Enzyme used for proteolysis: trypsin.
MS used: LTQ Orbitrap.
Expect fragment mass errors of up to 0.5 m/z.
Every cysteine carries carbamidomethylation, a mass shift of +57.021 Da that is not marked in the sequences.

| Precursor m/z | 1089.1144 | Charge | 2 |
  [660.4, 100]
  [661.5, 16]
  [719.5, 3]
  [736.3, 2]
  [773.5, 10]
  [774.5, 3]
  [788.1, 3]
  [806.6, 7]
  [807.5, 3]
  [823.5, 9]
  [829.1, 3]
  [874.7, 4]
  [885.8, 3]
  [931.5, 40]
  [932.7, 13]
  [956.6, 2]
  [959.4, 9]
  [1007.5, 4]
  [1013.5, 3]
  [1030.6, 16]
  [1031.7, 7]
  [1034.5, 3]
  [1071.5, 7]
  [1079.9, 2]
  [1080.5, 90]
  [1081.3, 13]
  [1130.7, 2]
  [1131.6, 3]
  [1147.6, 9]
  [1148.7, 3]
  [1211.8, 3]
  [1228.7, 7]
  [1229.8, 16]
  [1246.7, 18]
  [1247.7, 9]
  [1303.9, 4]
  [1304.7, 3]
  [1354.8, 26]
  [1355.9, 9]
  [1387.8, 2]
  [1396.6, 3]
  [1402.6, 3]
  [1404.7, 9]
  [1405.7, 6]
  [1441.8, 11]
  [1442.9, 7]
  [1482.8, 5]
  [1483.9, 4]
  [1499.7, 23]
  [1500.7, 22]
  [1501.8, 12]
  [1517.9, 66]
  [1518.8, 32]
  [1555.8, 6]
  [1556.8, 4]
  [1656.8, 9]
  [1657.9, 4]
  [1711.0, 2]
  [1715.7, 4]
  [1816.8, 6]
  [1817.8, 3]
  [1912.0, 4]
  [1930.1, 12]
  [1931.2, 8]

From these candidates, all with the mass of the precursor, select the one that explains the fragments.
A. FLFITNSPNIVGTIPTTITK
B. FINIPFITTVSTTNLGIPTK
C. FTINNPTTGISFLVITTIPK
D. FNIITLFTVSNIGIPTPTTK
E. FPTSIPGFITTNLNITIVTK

Answer: A
The counts of b and y ions that match are 23 for A, 4 for B, 2 for C, 1 for D and 2 for E.

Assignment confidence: firm
Identified fragments: 660.4 y(6), 773.5 y(7), 931.5 y(9), 1030.6 y(10), 1354.8 y(13), 1441.8 y(14), 1555.8 y(15), 1656.8 y(16), 829.1 y(16)++, 959.4 y(18)++, 736.3 b(6), 823.5 b(7), 1034.5 b(9), 1147.6 b(10), 1246.7 b(11), 1404.7 b(13), 1517.9 b(14), 1816.8 b(17), 1930.1 b(18), 1013.5 y(10)-NH3, 1130.7 b(10)-NH3, 1228.7 b(11)-H2O, 1229.8 b(11)-NH3, 1387.8 b(13)-NH3, 1499.7 b(14)-H2O, 1912.0 b(18)-H2O, 1080.5 precursor-H2O++, 661.5 y(6) isotope, 774.5 y(7) isotope, 932.7 y(9) isotope, 1031.7 y(10) isotope, 1148.7 b(10) isotope, 1247.7 b(11) isotope, 1355.9 y(13) isotope, 1405.7 b(13) isotope, 1442.9 y(14) isotope, 1500.7 b(14)-H2O isotope, 1518.8 b(14) isotope, 1556.8 y(15) isotope, 1657.9 y(16) isotope, 1817.8 b(17) isotope, 1931.2 b(18) isotope